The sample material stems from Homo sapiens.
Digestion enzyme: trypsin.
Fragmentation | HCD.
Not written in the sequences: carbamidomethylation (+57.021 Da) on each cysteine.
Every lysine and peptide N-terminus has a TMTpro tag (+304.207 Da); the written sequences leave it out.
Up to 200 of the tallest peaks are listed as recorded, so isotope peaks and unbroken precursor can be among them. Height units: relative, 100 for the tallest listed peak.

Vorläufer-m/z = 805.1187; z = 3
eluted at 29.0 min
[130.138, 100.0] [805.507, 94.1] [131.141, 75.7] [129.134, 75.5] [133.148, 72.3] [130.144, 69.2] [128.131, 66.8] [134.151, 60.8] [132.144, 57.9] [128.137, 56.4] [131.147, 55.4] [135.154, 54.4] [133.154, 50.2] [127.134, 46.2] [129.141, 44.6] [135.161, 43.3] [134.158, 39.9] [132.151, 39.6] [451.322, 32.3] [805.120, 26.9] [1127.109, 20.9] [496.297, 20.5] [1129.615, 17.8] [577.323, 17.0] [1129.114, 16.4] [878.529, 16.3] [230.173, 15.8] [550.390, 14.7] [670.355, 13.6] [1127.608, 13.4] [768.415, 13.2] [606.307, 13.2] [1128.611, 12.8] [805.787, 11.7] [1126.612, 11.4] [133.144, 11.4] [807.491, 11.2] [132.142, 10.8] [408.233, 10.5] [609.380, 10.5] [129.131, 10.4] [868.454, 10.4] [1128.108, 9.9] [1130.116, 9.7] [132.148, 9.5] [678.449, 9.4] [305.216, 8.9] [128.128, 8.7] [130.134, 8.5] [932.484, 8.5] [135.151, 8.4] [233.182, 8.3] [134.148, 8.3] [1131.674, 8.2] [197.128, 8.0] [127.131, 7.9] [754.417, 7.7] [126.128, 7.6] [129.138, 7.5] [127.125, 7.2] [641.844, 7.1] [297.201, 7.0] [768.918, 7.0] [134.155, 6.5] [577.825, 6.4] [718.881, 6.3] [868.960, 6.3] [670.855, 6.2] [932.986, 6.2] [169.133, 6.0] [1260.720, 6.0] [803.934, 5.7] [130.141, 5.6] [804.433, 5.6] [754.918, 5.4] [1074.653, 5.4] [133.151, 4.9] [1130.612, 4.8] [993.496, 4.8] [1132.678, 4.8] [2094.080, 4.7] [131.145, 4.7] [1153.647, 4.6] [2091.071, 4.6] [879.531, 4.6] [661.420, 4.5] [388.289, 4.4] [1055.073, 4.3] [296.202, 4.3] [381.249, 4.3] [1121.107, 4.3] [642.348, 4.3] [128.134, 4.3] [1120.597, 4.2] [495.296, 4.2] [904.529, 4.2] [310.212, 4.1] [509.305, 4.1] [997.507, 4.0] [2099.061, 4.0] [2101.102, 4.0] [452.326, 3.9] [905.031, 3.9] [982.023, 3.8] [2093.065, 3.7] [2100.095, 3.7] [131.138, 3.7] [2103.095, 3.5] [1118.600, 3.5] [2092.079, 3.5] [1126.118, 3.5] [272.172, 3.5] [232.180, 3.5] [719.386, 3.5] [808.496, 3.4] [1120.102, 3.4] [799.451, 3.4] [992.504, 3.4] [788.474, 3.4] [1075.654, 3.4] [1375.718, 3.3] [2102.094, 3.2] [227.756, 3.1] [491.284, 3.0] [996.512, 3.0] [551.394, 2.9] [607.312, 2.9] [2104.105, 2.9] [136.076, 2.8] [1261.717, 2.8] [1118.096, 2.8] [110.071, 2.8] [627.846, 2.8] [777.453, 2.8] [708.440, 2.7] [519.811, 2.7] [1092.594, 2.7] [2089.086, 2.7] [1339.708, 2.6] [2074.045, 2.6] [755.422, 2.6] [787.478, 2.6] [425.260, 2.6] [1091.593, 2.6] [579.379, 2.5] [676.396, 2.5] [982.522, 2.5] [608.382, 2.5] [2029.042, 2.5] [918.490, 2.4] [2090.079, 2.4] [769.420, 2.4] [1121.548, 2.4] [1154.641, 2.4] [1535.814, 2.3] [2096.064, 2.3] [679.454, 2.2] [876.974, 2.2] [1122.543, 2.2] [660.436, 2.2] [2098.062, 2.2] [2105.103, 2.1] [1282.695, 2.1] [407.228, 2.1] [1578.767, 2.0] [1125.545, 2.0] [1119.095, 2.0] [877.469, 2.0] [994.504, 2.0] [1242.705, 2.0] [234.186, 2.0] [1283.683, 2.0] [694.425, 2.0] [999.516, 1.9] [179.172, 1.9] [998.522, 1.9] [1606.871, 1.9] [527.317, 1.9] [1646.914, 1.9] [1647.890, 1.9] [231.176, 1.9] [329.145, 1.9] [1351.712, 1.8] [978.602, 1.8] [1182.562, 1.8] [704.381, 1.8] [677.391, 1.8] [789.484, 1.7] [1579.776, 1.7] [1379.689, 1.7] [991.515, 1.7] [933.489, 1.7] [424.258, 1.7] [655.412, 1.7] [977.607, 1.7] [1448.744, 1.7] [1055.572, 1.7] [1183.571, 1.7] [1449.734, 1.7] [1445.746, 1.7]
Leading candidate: GEDKDEGPVAEQVK
Match confidence: very high
Alternative assignments: -
Modifications: only the fixed ones; Molecular formula: C86[13C]21H176N20[15N]6O35; Calculated mass: 2412.3318 Da; Precursor mass error: +1.0 ppm; Cleavages seen: 12 of 13; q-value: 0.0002; Protein: Ataxin-2-like protein (ATXN2L, Q8WWM7); Protein positions: 642-655
Ions assigned: 130.14 (reporter ion), 131.14 (reporter ion), 129.13 (reporter ion), 133.15 (reporter ion), 130.14 (reporter ion), 128.13 (reporter ion), 134.15 (reporter ion), 132.14 (reporter ion), 128.14 (reporter ion), 131.15 (reporter ion), 135.15 (reporter ion), 133.15 (reporter ion), 127.13 (reporter ion), 129.14 (reporter ion), 135.16 (reporter ion), 134.16 (reporter ion), 132.15 (reporter ion), 451.32 (y1), 805.12 (parent 3+), 577.32 (b5 2+), 878.53 (y5), 550.39 (y2), 670.36 (b7 2+), 768.42 (b9 2+), 606.31 (b3), 133.14 (reporter ion), 807.49 (y4), 132.14 (reporter ion), 129.13 (reporter ion), 868.45 (b11 2+), 132.15 (reporter ion), 678.45 (y3), 305.22 (whole tag), 128.13 (reporter ion), 130.13 (reporter ion), 932.48 (b12 2+), 135.15 (reporter ion), 134.15 (reporter ion), 1131.67 (y8), 197.13 (int. PV), 127.13 (reporter ion), 126.13 (reporter ion), 129.14 (reporter ion), 127.13 (reporter ion), 641.84 (b6 2+), 768.92 (b9 2+ isotope), 134.16 (reporter ion), 577.83 (b5 2+ isotope), 718.88 (b8 2+), 868.96 (b11 2+ isotope), 670.86 (b7 2+ isotope), 932.99 (b12 2+ isotope), 169.13 (int. PV-CO), 1260.72 (y9), 130.14 (reporter ion), 1074.65 (y7), 133.15 (reporter ion), 1132.68 (y8 isotope), 131.15 (reporter ion), 1153.65 (b5), 879.53 (y5 isotope), 661.42 (y3-NH3), 642.35 (b6 2+ isotope), 128.13 (reporter ion), 904.53 (y11 2+), 452.33 (y1 isotope), 905.03 (y11 2+ isotope), 982.02 (b13 2+), 131.14 (reporter ion), 719.39 (b8 2+ isotope), 808.50 (y4 isotope), 799.45 (parent-NH3 3+), 1075.65 (y7 isotope), 491.28 (b2), 551.39 (y2 isotope), 607.31 (b3 isotope), 1261.72 (y9 isotope), 519.81 (b4 2+), 1339.71 (b7), 982.52 (b13 2+ isotope), 769.42 (b9 2+ 2nd isotope), 1154.64 (b5 isotope), 1535.81 (b9), 679.45 (y3 isotope), 660.44 (y3-H2O), 1282.70 (b6), 1242.71 (y9-H2O), 1606.87 (b10), 329.15 (int. AEQ), 789.48 (y4-H2O), 933.49 (b12 2+ 2nd isotope), 977.61 (y6)